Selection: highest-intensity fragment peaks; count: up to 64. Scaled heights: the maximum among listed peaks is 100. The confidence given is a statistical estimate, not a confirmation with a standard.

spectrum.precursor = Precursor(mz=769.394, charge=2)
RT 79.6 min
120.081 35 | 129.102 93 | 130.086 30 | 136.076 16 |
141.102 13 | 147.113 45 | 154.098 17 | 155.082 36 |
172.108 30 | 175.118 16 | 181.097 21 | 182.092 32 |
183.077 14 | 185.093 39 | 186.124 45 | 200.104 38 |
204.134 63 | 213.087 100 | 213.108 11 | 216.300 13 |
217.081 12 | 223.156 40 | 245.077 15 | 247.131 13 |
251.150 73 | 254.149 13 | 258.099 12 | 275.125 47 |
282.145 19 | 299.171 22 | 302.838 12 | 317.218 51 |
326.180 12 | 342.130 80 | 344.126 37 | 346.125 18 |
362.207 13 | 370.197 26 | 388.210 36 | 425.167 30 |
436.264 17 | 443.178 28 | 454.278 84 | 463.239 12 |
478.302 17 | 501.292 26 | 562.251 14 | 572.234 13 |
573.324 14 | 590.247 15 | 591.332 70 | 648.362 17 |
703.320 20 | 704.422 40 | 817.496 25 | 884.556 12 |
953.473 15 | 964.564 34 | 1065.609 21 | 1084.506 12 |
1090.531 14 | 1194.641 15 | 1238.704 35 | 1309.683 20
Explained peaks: 120.08 (imm. F), 129.10 (y1-H2O), 130.09 (y1-NH3), 147.11 (y1), 186.12 (y2-H2O), 204.13 (y2), 317.22 (y3), 342.13 (PDE internal), 344.13 (b3), 346.13 (DET internal), 362.21 (TFL internal), 388.21 (LHH internal), 436.26 (y4-H2O), 443.18 (PDET internal), 454.28 (y4), 501.29 (LLHH internal), 590.25 (PDETF internal), 591.33 (y5), 704.42 (y6), 817.50 (y7), 964.56 (y8), 1065.61 (y9), 1084.51 (b9), 1194.64 (y10), 1309.68 (y11)
First choice: MPDETFLLHHLGK (confident)
Modified residues: none
Molecular formula: C70H108N18O19S
Monoisotopic mass: 1536.7759 Da
Share of listed intensity explained: 51%
Backbone bonds with an ion: 11 of 12
Protein: Exported amino acid deaminase (PMI2149, B4F1F9)
Location: 105-117
Neutral mass: 1536.773 Da

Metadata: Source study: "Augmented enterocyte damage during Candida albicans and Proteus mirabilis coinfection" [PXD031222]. The study covers Candida albicans and Proteus mirabilis HI4320. Pellets were bead-beaten in SDS lysis buffer; supernatants were concentrated on C4 SPE. Proteins were reduced, alkylated, acetone-precipitated and digested with trypsin/LysC. Nano-LC on a 50 cm C18 column, positive ESI, Q Exactive HF data-dependent Top15 HCD, label-free. The sample: strain: HI4320; medium: KBM cell culture medium; treatment: none (unconditioned medium); time: 5 h. Peptides were produced with trypsin as the protease. Source instrument: Q Exactive HF.